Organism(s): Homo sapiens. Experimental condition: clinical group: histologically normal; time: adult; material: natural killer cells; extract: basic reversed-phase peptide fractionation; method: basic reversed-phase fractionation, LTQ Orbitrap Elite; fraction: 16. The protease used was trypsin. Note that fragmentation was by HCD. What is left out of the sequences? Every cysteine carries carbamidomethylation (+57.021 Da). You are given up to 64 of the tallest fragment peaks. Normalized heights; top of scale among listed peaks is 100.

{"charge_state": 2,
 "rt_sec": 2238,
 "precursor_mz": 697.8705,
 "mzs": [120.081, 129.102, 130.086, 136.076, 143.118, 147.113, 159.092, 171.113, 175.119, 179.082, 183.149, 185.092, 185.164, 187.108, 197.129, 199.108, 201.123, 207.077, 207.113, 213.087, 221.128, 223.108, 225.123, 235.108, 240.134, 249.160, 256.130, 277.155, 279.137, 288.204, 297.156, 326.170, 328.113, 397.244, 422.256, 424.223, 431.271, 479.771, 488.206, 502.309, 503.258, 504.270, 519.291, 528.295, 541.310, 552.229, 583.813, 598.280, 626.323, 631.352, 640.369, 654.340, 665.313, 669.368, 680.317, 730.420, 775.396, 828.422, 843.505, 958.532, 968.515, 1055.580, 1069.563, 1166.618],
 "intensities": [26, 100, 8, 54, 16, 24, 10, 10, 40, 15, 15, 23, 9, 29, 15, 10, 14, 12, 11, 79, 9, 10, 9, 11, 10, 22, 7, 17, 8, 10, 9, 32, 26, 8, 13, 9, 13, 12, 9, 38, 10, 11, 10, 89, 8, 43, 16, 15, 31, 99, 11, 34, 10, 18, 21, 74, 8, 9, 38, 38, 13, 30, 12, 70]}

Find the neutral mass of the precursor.
1393.726 Da, which is the difference m/z − 1.00728 multiplied by 2.

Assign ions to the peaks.
y1 at 147.11 | y3 at 431.27 | y4 at 502.31 | y5 at 631.35 | y6 at 730.42 | y7 at 843.51 | y7^2+ at 422.26 | y8 at 958.53 | y8^2+ at 479.77 | y9 at 1055.58 | y9^2+ at 528.30 | b2 at 225.12 | b5 at 552.23 | b6 at 665.31 | y1-18 at 129.10 | y1-17 at 130.09 | y9-18^2+ at 519.29 | b2-18 at 207.11 | a2 at 197.13 | internal-LDP at 326.17 | internal-DPD at 328.11

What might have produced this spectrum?
[-17.0265]-QLDPDLVEAQRK
Confidence in the match: 0.99

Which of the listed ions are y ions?
y1, y3, y4, y5, y6, y7, y8 and y9.

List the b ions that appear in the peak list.
b2, b5 and b6.

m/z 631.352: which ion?
Identity of m/z 631.352: y5 - the last 5 residues (EAQRK), charge 1+.